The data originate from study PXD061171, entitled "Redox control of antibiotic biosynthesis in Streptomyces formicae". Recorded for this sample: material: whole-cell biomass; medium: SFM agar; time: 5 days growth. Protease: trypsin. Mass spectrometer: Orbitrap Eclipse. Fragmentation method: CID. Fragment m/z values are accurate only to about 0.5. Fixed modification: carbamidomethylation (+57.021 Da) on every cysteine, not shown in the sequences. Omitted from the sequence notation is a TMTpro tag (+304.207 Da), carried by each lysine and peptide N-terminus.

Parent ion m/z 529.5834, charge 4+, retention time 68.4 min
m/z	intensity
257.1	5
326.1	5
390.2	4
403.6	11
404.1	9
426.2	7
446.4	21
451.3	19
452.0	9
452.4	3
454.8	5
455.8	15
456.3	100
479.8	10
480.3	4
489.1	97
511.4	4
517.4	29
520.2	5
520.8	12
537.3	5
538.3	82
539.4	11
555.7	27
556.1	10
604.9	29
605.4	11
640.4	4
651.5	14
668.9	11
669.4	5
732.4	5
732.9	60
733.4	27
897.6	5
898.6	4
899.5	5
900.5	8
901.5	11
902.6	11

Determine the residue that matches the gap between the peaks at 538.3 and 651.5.
Gap: 113.2 | Match: leucine or isoleucine (L/I) | Residue mass: 113.1

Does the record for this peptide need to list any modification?
No, nothing to report.

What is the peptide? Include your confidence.
KNPLFQQISK, 0.99

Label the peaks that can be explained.
y_1 (451.3), y_2 (538.3), y_3 (651.5), y_4(2+) (390.2), b_2(2+) (426.2), b_5(2+) (604.9), b_6(2+) (668.9), b_7(2+) (732.9), y_2-H2O (520.2), y_2+i (539.4)